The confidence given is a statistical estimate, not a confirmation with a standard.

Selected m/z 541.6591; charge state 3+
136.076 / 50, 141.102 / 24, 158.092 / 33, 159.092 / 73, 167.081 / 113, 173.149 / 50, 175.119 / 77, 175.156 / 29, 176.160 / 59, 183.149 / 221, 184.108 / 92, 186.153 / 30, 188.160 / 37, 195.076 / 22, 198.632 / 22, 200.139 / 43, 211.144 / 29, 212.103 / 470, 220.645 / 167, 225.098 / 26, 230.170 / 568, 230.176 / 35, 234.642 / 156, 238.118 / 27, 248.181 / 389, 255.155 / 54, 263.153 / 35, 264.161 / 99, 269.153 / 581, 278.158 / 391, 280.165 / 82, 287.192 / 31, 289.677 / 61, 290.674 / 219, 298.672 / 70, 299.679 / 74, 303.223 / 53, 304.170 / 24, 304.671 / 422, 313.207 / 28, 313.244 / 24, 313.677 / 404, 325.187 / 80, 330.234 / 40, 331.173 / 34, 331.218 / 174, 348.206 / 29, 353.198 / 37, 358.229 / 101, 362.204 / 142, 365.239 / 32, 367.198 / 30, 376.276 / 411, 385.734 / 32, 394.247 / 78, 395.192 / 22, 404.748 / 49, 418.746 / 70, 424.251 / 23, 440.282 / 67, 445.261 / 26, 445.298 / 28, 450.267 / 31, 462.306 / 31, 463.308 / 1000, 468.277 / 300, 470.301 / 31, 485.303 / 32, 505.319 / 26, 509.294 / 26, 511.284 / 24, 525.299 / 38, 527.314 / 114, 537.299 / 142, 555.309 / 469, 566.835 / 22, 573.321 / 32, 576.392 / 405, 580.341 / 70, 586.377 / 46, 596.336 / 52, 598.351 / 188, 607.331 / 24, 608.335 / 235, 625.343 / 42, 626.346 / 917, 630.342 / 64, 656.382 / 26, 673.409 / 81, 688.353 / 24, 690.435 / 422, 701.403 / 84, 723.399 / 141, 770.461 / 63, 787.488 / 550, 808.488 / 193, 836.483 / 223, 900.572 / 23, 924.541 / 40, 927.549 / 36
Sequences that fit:
1. [TMT6plex]-THSAPLPNISK[TMT6plex] | 0.99
PTMs: a TMT 6/10/11-plex tag on the N-terminus and a TMT 6/10/11-plex tag on K11 | Formula: C67[13C]8H125N17[15N]2O20 | Calculated monoisotopic mass: 1621.9557 Da | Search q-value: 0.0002 | Protein match: Cordon-bleu WH2 repeat protein-like 1 (Cobll1, A0ABK0LX00) | Location: 993-1003 | Organism: Rattus norvegicus | Residues whose order the peaks leave open: none
Fragment assignments: 376.276 = y1 +K[TMT6plex], 463.308 = y2 +S, 576.392 = y3 +I, 690.435 = y4 +N, 787.488 = y5 +P, 394.247 = y5^2, 900.572 = y6 +L, 331.218 = b1 +[TMT6plex]-T, 468.277 = b2 +H, 234.642 = b2^2, 555.309 = b3 +S, 278.158 = b3^2, 626.346 = b4 +A, 313.677 = b4^2, 723.399 = b5 +P, 362.204 = b5^2, 836.483 = b6 +L, 418.746 = b6^2, 445.298 = y2-H2O, 673.409 = y4-NH3, 770.461 = y5-NH3, 385.734 = y5-NH3^2, 450.267 = b2-H2O, 537.299 = b3-H2O, 269.153 = b3-H2O^2, 608.335 = b4-H2O, 304.671 = b4-H2O^2, 353.198 = b5-H2O^2, 303.223 = a1, 440.282 = a2, 527.314 = a3, 598.351 = a4, 808.488 = a6, 183.149 = int. PL-CO, 184.108 = int. PN-CO, 211.144 = int. PL, 212.103 = int. PN, 225.098 = int. HS, 325.187 = int. LPN, 230.170 = cleaved tag

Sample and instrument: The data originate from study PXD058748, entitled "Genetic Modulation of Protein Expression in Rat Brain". The origin of the sample is Rattus norvegicus. The sample: material: whole brain. Digest: trypsin. Fragmentation by HCD; spectra measured on Orbitrap Fusion.